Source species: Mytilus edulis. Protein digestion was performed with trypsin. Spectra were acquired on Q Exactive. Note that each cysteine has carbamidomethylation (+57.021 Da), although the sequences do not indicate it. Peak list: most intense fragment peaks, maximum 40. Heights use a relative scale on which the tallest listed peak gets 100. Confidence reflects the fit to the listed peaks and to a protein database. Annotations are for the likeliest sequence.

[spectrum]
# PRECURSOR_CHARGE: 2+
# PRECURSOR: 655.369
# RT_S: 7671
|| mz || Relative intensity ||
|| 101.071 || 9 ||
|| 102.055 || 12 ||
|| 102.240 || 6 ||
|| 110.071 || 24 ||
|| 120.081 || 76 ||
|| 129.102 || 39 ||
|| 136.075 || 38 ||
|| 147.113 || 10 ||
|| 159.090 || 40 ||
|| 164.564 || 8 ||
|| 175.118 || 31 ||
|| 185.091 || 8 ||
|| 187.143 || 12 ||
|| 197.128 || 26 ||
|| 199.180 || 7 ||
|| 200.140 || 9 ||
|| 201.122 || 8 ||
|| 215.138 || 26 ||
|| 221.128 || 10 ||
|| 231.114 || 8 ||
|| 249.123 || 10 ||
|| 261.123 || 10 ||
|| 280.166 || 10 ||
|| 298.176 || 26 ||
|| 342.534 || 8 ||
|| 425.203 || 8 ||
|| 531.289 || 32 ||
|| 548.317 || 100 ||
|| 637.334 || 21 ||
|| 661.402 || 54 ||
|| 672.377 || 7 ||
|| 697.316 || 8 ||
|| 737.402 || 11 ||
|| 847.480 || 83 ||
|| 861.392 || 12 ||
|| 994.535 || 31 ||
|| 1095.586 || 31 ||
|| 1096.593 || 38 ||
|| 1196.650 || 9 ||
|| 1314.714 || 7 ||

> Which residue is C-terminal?
That is arginine (R).

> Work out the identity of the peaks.
548.317: y4 | 847.480: y6 | 120.081: immonium F | 661.402: y5 | 159.090: immonium W | 136.075: immonium Y | 1096.593: y8+i | 531.289: y4-NH3 | 175.118: y1 | 1095.586: y8 | 298.176: b3-H2O | 197.128: b2-H2O | 215.138: b2 | 187.143: a2 | 221.128: TF-CO internal | 261.123: PY internal | 249.123: TF internal | 1196.650: y9 | 231.114: TF-H2O internal

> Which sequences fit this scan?
ITTFWLPYIR
Confidence in the match: high, 99%

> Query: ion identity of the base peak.
The ion at m/z 548.317 is y4, corresponding to the last 4 residues (PYIR), charge 1+.

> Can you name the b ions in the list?
b2.

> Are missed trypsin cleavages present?
None were missed.